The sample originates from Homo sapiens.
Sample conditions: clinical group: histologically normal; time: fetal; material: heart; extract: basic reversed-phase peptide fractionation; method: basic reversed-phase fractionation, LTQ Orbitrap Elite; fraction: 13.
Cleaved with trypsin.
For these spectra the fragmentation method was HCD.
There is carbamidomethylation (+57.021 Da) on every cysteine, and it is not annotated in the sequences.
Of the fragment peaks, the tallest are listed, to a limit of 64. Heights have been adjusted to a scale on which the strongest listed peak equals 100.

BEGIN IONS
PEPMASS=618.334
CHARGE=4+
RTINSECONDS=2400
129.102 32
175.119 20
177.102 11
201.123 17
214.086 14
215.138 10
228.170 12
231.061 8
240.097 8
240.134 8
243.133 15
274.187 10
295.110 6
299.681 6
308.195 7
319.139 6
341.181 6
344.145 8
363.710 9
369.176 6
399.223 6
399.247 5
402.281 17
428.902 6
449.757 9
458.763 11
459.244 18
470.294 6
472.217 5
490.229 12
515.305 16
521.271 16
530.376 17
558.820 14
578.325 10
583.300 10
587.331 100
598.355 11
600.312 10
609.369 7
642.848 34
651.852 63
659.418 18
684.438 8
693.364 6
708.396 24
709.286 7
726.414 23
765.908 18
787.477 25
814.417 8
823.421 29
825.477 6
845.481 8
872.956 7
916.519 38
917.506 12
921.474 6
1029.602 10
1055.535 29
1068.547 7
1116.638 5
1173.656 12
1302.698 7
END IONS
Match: VKLEQQVDDLEGSLEQEKKVR 99%
Mods: none
Matched intensity: 73%
Observed mass: 2469.307 Da
Interpreted peaks: y1 (175.119) | internal SL (201.123) | internal LE-28 (215.138) | b2 (228.170) | internal DD (231.061) | internal LE (243.133) | y2 (274.187) | b5(2+) (299.681) | internal DDL (344.145) | b6(2+) (363.710) | y3 (402.281) | y7-18(2+) (449.757) | y7(2+) (458.763) | b4 (470.294) | y8(2+) (515.305) | y4 (530.376) | y9(2+) (558.820) | y10-18(2+) (578.325) | y10(2+) (587.331) | b5 (598.355) | y11-18(2+) (642.848) | y11(2+) (651.852) | y5 (659.418) | y12(2+) (708.396) | b6 (726.414) | y13(2+) (765.908) | y6 (787.477) | y14-18(2+) (814.417) | y14(2+) (823.421) | b7 (825.477) | y15(2+) (872.956) | y7 (916.519) | y8 (1029.602) | b9 (1055.535) | y9 (1116.638) | y10 (1173.656) | y11 (1302.698)